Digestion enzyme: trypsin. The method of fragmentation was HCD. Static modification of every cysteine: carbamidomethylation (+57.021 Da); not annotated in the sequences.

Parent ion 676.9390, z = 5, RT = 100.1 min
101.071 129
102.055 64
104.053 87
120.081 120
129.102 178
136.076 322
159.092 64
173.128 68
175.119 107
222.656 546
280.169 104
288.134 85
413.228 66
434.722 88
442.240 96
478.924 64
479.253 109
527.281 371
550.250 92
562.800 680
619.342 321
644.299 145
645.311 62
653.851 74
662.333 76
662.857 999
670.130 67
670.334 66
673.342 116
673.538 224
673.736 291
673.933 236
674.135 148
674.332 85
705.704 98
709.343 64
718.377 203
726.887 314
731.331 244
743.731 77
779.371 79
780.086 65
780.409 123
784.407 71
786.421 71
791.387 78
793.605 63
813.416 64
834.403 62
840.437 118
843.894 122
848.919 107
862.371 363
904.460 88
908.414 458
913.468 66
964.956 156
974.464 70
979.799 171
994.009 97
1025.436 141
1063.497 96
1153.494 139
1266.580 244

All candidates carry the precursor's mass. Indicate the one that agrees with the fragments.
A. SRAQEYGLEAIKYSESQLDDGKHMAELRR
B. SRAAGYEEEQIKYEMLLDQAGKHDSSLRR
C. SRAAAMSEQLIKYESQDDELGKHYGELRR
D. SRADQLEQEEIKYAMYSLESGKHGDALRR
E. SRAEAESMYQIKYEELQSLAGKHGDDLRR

E

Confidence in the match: near certain
Annotated peaks: y1 +R (175.119); y3^2 +LR (222.656); y4^2 +D (280.169); y7^2 +HGD (434.722); y9^2 +GK (527.281); y10^2 +A (562.800); y11^2 +L (619.342); y11^3 (413.228); y12^2 +S (662.857); y12^3 (442.240); y13^2 +Q (726.887); y17^2 (994.009); y18^3 +K (705.704); y21^3 +YQI (840.437); b6 (644.299); b7 +S (731.331); b8 +M (862.371); b9 +Y (1025.436); b10 +Q (1153.494); b11 +I (1266.580); b13^2 +KY (779.371); b14^2 +E (843.894); b15^2 +E (908.414); b16^2 +L (964.956); b26^3 (979.799); y12-H2O^2 (653.851); y13-NH3^2 (718.377); b18-H2O^2 (1063.497); parent-H2O^5 (673.342); parent-NH3^5 (673.538); int(KYEE) (550.250); immonium Q (101.071); immonium E (102.055); immonium M (104.053); immonium Y (136.076); parent-NH3^5 isotope (673.736); parent-NH3^5 2nd isotope (673.933); parent-NH3^5 3rd isotope (674.135)